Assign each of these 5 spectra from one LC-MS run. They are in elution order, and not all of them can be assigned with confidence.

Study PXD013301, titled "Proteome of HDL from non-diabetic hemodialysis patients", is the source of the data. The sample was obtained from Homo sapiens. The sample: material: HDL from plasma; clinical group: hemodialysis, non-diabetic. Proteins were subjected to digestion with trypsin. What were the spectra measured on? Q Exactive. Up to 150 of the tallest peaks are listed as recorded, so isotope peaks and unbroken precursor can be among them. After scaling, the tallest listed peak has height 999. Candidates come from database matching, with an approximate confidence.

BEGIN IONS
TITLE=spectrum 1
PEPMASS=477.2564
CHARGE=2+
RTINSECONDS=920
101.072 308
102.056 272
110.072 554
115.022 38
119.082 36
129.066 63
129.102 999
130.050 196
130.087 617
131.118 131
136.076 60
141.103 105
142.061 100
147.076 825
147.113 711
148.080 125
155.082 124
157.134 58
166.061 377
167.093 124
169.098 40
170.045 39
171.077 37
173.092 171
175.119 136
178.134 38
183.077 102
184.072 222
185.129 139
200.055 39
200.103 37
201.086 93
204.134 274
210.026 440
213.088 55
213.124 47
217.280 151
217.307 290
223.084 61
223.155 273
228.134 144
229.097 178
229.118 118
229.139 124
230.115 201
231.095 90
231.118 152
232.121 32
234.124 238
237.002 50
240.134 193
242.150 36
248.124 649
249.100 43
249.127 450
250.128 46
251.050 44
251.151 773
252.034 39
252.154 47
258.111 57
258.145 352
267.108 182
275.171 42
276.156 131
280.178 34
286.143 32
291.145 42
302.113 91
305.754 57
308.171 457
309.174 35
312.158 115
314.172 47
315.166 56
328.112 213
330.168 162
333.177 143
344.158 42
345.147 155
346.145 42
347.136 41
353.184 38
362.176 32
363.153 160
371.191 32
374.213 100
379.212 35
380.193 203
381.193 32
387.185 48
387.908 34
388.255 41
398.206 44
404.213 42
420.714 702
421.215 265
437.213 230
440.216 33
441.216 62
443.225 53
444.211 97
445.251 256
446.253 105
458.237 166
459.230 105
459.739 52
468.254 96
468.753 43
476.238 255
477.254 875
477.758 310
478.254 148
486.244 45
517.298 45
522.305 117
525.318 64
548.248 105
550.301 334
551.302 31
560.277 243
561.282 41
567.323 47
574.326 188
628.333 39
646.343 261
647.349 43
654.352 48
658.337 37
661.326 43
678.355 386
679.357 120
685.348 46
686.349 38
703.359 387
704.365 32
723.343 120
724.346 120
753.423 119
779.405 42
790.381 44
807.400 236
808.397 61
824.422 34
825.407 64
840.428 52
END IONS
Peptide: LHE[Carbamidomethyl]LQEK
Confidence: more likely than not, 70%
Neutral mass: 952.498 Da
Fragment matches:
129.10,y1-H2O+
477.25,p++
251.15,b2+
147.11,y1+
420.71,y6++
130.09,y1-NH3+
110.07,imm(H)
703.36,y5+
678.36,b5+
258.15,y2-H2O+
550.30,b4+
477.76,p++ isotope
101.07,imm(Q)
223.16,a2+
102.06,imm(E)
421.22,y6++ isotope
807.40,b6+
437.21,b3+
276.16,y2+
679.36,b5+ isotope
522.31,a4+
468.25,p-H2O++
808.40,b6+ isotope
840.43,y6+
387.19,y3-NH3+
252.15,b2+ isotope
685.35,y5-H2O+
517.30,y4+
790.38,b6-NH3+
661.33,b5-NH3+
468.75,p-H2O++ isotope
404.21,y3+
779.41,a6+
686.35,y5-H2O+ isotope
353.18,LQE-H2O internal
704.37,y5+ isotope
371.19,LQE internal
551.30,b4+ isotope

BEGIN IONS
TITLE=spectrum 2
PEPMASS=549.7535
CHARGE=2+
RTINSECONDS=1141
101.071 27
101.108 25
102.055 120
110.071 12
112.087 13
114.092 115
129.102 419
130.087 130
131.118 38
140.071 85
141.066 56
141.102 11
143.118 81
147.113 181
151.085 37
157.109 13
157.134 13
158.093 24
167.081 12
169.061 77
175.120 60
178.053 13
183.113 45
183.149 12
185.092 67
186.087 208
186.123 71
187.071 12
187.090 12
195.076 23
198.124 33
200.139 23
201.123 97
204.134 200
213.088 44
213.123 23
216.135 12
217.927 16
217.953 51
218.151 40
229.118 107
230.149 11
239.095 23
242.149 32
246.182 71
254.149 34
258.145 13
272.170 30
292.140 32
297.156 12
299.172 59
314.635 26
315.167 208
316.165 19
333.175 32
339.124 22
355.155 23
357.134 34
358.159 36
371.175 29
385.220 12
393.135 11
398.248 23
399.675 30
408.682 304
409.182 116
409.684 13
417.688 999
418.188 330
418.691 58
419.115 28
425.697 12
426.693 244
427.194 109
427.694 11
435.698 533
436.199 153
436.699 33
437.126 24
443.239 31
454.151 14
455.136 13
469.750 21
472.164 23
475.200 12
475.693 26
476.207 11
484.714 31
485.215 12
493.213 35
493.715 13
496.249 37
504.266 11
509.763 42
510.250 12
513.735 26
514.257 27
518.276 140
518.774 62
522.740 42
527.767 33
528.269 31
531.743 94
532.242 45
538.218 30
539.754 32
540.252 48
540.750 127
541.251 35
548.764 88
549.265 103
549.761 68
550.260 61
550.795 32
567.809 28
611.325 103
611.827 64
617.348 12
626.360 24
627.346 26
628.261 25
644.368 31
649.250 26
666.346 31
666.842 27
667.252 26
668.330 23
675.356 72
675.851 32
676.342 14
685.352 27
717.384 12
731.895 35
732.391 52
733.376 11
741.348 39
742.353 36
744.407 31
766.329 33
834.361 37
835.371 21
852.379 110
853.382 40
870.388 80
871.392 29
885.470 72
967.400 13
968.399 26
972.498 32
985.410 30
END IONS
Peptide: LDELRDEGK, carrying an aluminium ion in place of three protons (+23.958 Da) at an undetermined site
Confidence: highly likely, 90%
Protein's organism: Homo sapiens
Neutral mass: 1097.492 Da
Fragment matches:
435.70,y7++
129.10,y1-H2O+
426.69,y7-H2O++
315.17,y3-H2O+
204.13,y2+
147.11,y1+
436.20,y7++ isotope
130.09,y1-NH3+
540.75,p-H2O++
102.06,imm(E)
852.38,y7-H2O+
427.19,y7-H2O++ isotope
229.12,b2+
201.12,a2+
870.39,y7+
186.12,y2-H2O+
853.38,y7-H2O+ isotope
741.35,y6+
358.16,b3+
742.35,y6+ isotope
541.25,p-H2O++ isotope
493.21,y8++
766.33,b6+
436.70,y7++ 2nd isotope
333.18,y3+
985.41,y8+
538.22,ELRD[Cation:Al] internal
371.18,y6++
871.39,y7+ isotope
514.26,DELR internal
627.35,b5+
968.40,y8-NH3+
314.64,y5++
101.11,imm(K)
628.26,y5+
472.16,y4+
454.15,y4-H2O+
455.14,y4-NH3+
112.09,imm(R-NH3)
493.72,y8++ isotope
967.40,y8-H2O+
427.69,y7-H2O++ 2nd isotope

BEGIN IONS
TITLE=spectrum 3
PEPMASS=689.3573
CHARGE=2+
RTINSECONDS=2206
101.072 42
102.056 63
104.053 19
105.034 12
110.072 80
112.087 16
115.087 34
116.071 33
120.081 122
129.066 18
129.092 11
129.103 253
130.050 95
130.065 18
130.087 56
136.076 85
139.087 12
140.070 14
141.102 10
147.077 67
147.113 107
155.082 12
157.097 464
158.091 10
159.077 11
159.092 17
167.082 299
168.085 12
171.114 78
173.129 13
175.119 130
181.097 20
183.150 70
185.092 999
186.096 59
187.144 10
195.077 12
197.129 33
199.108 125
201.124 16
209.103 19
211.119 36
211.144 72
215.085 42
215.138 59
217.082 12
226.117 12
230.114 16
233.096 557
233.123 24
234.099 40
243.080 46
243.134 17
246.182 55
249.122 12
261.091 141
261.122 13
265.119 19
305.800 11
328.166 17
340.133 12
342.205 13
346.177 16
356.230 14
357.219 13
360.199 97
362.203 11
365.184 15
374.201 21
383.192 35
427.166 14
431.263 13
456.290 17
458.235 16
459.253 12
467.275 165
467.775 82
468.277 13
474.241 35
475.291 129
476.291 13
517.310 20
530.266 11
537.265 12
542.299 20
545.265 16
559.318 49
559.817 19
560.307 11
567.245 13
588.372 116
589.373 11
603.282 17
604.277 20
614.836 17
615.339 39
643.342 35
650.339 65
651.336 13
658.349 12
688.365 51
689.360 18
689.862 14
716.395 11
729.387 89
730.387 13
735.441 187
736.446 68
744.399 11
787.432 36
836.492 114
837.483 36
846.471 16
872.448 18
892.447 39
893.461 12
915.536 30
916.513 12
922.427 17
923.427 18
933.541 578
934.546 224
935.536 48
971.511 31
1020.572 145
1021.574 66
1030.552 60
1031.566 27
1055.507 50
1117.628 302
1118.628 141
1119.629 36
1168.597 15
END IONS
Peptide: EMPSPTFLTQVK
Confidence: almost certain, 99%
Formula: C62H100N14O19S
Precursor error: -0.7 ppm
Protein's organism: Homo sapiens
Neutral mass: 1376.700 Da
Specificity: one end was not made by the enzyme
Residues whose order the peaks leave open: E1-M2, T9-Q10
Fragment matches:
185.09,PS internal
933.54,y8+
233.10,a2+
157.10,PS-CO internal
1117.63,y10+
167.08,PS-H2O internal
129.10,y1-H2O+
934.55,y8+ isotope
735.44,y6+
467.28,y8++
1020.57,y9+
261.09,b2+
1118.63,y10+ isotope
475.29,y4+
199.11,PT internal
120.08,imm(F)
588.37,y5+
836.49,y7+
147.11,y1+
467.78,y8++ isotope
171.11,PT-CO internal
736.45,y6+ isotope
1021.57,y9+ isotope
102.06,a1+
215.14,LT internal
186.10,PS internal isotope
130.09,y1-NH3+
246.18,y2+
688.37,PTFLTQ internal
559.32,y10++
243.08,b2-H2O+
101.07,imm(Q)
234.10,a2+ isotope
1119.63,y10+ 2nd isotope
383.19,PSPT internal
643.34,PSPTFL internal
197.13,LT-H2O internal
915.54,y8-H2O+
181.10,PT-H2O internal
104.05,imm(M)
559.82,y10++ isotope
689.36,p++
328.17,PTF-H2O internal
346.18,PTF internal
230.11,TQ internal
689.86,p++ isotope
427.17,b4-H2O+
356.23,y3-H2O+
468.28,y8++ 2nd isotope
476.29,y4+ isotope
249.12,TF internal
340.13,b3-H2O+
916.51,y8-NH3+
168.09,PS-H2O internal isotope
530.27,PSPTF internal
589.37,y5+ isotope
560.31,PTFLT internal
187.14,LT-CO internal

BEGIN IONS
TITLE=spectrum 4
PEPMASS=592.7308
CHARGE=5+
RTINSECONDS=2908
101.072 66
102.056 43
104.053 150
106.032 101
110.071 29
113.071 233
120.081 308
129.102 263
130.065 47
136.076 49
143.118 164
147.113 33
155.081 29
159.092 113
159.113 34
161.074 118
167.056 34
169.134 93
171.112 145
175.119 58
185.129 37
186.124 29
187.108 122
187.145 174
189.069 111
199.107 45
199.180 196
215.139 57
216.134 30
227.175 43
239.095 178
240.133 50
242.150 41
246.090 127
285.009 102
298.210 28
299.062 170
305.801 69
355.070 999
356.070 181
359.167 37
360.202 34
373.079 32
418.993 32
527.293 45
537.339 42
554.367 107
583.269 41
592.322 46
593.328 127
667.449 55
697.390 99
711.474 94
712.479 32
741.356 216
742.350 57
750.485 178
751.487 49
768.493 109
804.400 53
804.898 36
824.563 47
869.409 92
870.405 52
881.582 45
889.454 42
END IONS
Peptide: [Carbamidomethyl]-AKLIALTLLGMGLALFRNHQSSYQTR
Confidence: less likely, 25%
Runners-up: AK[Carbamidomethyl]LIALTLLGMGLALFRNHQSSYQTR, less likely, 10%
Neutral mass: 2958.618 Da
Fragment matches (best match):
120.08,b2-H2O++
741.36,y6+
750.49,b7-H2O+
104.05,imm(M)
246.09,GMG internal
768.49,b7+
554.37,b5+
869.41,y7+
101.07,a1+
175.12,y1+
667.45,b6+
804.40,y13++
870.41,y7+ isotope
240.13,b2-NH3+
751.49,b7-H2O+ isotope
136.08,imm(Y)
881.58,b8+
889.45,y15++
537.34,b5-NH3+
242.15,GLA internal
804.90,y13++ isotope
110.07,imm(H)
298.21,LIA internal

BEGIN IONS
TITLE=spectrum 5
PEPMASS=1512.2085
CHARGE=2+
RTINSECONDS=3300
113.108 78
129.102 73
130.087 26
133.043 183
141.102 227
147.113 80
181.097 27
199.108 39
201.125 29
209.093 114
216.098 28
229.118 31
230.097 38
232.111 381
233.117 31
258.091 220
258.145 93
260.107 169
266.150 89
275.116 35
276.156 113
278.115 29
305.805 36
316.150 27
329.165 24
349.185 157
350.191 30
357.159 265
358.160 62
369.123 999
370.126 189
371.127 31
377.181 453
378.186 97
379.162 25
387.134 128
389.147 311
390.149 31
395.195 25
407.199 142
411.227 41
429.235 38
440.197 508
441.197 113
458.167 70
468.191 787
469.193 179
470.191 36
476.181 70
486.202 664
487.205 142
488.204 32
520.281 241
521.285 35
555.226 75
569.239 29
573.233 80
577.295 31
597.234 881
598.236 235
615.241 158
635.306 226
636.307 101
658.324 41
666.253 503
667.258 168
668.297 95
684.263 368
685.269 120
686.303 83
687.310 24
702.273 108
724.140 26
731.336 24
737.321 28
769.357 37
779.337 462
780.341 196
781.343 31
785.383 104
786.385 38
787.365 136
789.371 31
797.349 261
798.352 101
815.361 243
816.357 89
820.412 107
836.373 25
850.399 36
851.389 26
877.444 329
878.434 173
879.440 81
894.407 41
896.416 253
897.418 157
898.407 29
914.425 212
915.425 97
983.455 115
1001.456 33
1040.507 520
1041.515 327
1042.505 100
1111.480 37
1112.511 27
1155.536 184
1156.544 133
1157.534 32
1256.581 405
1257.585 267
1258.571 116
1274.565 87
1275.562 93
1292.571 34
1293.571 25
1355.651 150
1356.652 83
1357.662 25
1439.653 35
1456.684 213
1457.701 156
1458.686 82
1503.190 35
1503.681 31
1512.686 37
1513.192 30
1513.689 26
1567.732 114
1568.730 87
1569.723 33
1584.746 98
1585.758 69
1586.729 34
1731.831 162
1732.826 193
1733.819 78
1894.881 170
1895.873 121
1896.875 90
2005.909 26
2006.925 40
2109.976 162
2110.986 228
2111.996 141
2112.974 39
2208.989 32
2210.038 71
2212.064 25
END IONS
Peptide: EPC[Carbamidomethyl]VESLVSQYFQTVTDYGK[Carbamidomethyl]DLMEK
Confidence: highly likely, 90%
Formula: C132H203N31O46S2
Precursor error: +2.8 ppm
Protein's organism: Homo sapiens
Neutral mass: 3022.402 Da
Residues whose order the peaks leave open: E1-C3
Fragment matches:
369.12,b3-H2O+
597.23,b5-H2O+
468.19,b4-H2O+
486.20,b4+
1040.51,y8+
377.18,FQT internal
1256.58,y10+
232.11,C[Carbamidomethyl]V-CO internal
684.26,b6-H2O+
877.44,y7+
1041.52,y8+ isotope
389.15,C[Carbamidomethyl]VE internal
1257.59,y10+ isotope
357.16,PC[Carbamidomethyl]V internal
797.35,b7-H2O+
896.42,b8-H2O+
815.36,b7+
520.28,y4+
598.24,b5-H2O+ isotope
2110.99,y17+ isotope
635.31,y5+
258.09,PC[Carbamidomethyl] internal
1456.68,y12+
914.43,b8+
1732.83,y14+ isotope
370.13,b3-H2O+ isotope
1155.54,y9+
133.04,imm(C(cam))
469.19,b4-H2O+ isotope
1894.88,y15+
260.11,C[Carbamidomethyl]V internal
1731.83,y14+
2109.98,y17+
615.24,b5+
897.42,b8-H2O+ isotope
1355.65,y11+
407.20,y3+
487.21,b4+ isotope
2112.00,y17+ 2nd isotope
787.37,a7+
1156.54,y9+ isotope
387.13,b3+
1895.87,y15+ isotope
685.27,b6-H2O+ isotope
983.46,b9-H2O+
209.09,b2-H2O+
276.16,y2+
702.27,b6+
820.41,y6+
636.31,y5+ isotope
798.35,b7-H2O+ isotope
1584.75,y13+
378.19,FQT internal isotope
915.43,b8+ isotope
1275.56,b11-NH3+
258.15,y2-H2O+
1896.88,y15+ 2nd isotope
816.36,b7+ isotope
1274.57,b11-H2O+
1356.65,y11+ isotope
573.23,PC[Carbamidomethyl]VES internal
147.11,y1+
1733.82,y14+ 2nd isotope
129.10,y1-H2O+
476.18,C[Carbamidomethyl]VES internal
1585.76,y13+ isotope
358.16,PC[Carbamidomethyl]V internal isotope
2006.93,y16-NH3+ isotope
199.11,a2+
429.24,VESL internal
230.10,PC[Carbamidomethyl]-CO internal
1439.65,b12+
521.29,y4+ isotope
1503.19,p-H2O++
1292.57,b11+
1001.46,b9+
488.20,b4+ 2nd isotope
229.12,VE internal
390.15,C[Carbamidomethyl]VE internal isotope
371.13,b3-H2O+ 2nd isotope
233.12,C[Carbamidomethyl]V-CO internal isotope
1503.68,p-H2O++ isotope
201.13,SL internal
216.10,SQ internal
316.15,VES internal
2005.91,y16-NH3+
130.09,y1-NH3+
379.16,SQY internal
1293.57,b11+ isotope
1357.66,y11+ 2nd isotope